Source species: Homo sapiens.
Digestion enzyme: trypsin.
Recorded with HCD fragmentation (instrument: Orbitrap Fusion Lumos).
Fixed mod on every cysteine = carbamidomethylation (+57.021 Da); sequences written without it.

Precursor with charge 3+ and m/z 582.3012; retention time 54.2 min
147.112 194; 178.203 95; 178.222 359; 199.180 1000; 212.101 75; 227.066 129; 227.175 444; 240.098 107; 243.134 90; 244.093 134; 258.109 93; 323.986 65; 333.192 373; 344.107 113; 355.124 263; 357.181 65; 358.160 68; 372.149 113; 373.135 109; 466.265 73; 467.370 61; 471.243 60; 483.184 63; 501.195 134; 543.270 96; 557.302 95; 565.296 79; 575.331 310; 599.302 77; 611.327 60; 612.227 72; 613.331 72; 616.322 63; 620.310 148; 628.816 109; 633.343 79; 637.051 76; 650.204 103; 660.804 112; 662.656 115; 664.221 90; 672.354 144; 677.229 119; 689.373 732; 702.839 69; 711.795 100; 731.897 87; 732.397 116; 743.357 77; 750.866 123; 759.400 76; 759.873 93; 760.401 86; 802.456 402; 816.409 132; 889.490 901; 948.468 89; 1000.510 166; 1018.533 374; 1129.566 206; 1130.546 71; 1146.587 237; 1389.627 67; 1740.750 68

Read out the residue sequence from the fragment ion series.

From precursor m/z 582.3012 and charge 3+, the neutral mass comes to 1743.882 Da.

y-ion ladder, read starting at the C-terminus, from H2O plus a proton (19.018):
y1 147.112: +128.094 = K
y2 333.192: +186.080 = W
y(n) 575.331: +242.139 = a mass that would fit E + L/I, or K + N
y(n) 689.373: +114.042 = N
y(n) 802.456: +113.083 = L/I
y(n) 889.490: +87.034 = S
y(n) 1018.533: +129.043 = E
y(n) 1146.587: +128.054 = Q
MH+ - last y ion: 598.30 = a gap of unknown composition

The b-ion series, read from the N-terminus, with a start of 1.007 (one proton):
b2 227.175: +226.168 = possibly L/I + L/I
b4 471.243: +244.068 = a mass that would fit D + E
b5 599.302: +128.059 = Q

Result: [226.168 Da][244.068 Da]QQESLN[242.139 Da]WK, incomplete where a mass is shown. L is written for L/I.

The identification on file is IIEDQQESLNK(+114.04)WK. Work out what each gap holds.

The gap of 226.168 is II, calculated 226.168.
The gap of 244.068 is ED, calculated 244.070.
The gap of 242.139 is K(+114.04), calculated 242.138.
Whole peptide: calculated 1743.879 Da, measured 1743.882.

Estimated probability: 99%
Interpreted peaks: a2 = 199.18, y6 = 889.49, y4 = 689.37, b2 = 227.18, y5 = 802.46, y7 = 1018.53, y2 = 333.19, y3 = 575.33, int EDQ-H2O = 355.12, y8 = 1146.59, y8-NH3 = 1129.57, y1 = 147.11, y7-H2O = 1000.51, y4-NH3 = 672.35, int DQ = 244.09, int EDQQ = 501.20, y12^2+ = 816.41, y11-H2O^2+ = 750.87, int DQQ = 372.15, y9-H2O^2+ = 628.82, int EDQ = 373.14, int QE-H2O = 240.10, int NK(+114.04)W = 543.27, int SLNK(+114.04) = 557.30, y11^2+ = 759.87, int QE = 258.11, int IE = 243.13, y8-NH3^2+ = 565.30, b5 = 599.30, int IED = 358.16, b4 = 471.24